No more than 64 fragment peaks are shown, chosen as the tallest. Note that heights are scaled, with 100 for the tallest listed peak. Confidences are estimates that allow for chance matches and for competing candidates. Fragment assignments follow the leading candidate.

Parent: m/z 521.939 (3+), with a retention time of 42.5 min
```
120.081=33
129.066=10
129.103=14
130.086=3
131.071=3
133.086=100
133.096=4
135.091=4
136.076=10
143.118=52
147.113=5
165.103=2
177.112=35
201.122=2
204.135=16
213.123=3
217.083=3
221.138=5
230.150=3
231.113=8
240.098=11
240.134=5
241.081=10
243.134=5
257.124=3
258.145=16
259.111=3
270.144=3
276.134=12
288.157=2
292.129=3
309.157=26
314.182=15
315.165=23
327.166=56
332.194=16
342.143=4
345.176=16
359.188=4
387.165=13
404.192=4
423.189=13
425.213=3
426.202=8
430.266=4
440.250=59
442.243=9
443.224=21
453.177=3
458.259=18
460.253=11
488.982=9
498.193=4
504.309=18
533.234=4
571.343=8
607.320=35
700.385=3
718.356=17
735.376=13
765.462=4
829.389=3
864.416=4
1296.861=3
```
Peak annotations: 147.113 [y1 +K]; 204.135 [y2 +G]; 332.194 [y3 +Q]; 460.253 [y4 +Q]; 607.320 [y5 +F]; 735.376 [y6 +Q]; 864.416 [y7 +E]; 258.145 [b2 +[Carbamidomethyl]-IS]; 345.176 [b3 +S]; 458.259 [b4 +L]; 571.343 [b5 +L]; 700.385 [b6 +E]; 129.103 [y1-H2O]; 130.086 [y1-NH3]; 314.182 [y3-H2O]; 315.165 [y3-NH3]; 442.243 [y4-H2O]; 443.224 [y4-NH3]; 718.356 [y6-NH3]; 240.134 [b2-H2O]; 327.166 [b3-H2O]; 440.250 [b4-H2O]; 143.118 [a1]; 230.150 [a2]; 430.266 [a4]; 201.122 [int. SL]; 243.134 [int. LE]; 257.124 [int. QQ]; 270.144 [int. SSL-H2O]; 276.134 [int. QF]; 288.157 [int. SSL]; 404.192 [int. QFQ]; 533.234 [int. EQFQ]; 120.081 [imm F]
Possible sequences:
  [Carbamidomethyl]-ISSLLEEQFQQGK, moderate

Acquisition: Sample origin: Homo sapiens. The digesting enzyme was trypsin. Instrument and fragmentation method: Q Exactive HF, HCD.